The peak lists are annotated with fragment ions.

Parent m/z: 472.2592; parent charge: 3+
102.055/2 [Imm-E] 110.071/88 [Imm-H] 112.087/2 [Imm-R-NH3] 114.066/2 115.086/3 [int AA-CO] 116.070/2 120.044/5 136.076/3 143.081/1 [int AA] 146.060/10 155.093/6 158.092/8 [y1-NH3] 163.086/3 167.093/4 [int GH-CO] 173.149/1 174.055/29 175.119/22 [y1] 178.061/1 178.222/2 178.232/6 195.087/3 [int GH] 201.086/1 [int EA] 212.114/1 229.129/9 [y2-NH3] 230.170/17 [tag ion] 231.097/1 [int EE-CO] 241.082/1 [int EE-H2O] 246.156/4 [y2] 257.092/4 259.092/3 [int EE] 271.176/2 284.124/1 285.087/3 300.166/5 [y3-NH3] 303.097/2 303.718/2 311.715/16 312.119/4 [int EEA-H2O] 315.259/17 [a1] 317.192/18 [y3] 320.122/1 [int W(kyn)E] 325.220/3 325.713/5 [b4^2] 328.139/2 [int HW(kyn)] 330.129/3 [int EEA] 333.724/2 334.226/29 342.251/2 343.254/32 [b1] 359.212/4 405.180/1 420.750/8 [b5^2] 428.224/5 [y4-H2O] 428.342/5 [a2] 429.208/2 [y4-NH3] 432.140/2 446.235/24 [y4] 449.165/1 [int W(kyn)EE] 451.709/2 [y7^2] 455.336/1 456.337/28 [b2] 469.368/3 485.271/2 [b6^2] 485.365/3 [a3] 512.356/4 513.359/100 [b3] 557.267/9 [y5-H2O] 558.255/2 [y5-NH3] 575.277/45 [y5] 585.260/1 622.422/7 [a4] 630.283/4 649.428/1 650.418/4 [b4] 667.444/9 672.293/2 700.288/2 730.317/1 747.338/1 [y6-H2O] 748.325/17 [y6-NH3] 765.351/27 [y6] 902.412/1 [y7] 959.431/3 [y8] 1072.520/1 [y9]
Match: (tmt)-LLGHW(kyn)EEAAR, probable
PTMs: a TMT 6/10/11-plex tag on the N-terminus and oxidation to kynurenine on W5
Calculated monoisotopic mass: 1413.7568 Da
Cleavages seen: 9 of 9
Protein: Hsc70-interacting protein (St13, P50503)
Location: 193-202
Measured neutral mass: 1413.756 Da

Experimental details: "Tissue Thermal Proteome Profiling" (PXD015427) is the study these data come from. In terms of species, the sample is from Rattus norvegicus. Digest: trypsin. The instrument was Q Exactive, and the fragmentation method was HCD.